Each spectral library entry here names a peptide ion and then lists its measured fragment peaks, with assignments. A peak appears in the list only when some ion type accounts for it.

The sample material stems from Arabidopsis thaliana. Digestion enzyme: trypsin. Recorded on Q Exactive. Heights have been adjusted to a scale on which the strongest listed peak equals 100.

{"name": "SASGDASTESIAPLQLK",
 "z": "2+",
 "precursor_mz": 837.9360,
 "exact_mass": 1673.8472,
 "ions": [[388.257,12,"y(3)"],[418.163,15,"b(5)"],[471.185,15,"b(6)-H2O"],[558.217,5,"b(7)-H2O"],[598.395,100,"y(5)"],[669.429,59,"y(6)"],[782.515,18,"y(7)"],[869.549,51,"y(8)"],[998.591,42,"y(9)"],[1099.641,63,"y(10)"],[1186.673,90,"y(11)"],[1257.714,37,"y(12)"]]}
How sure: firm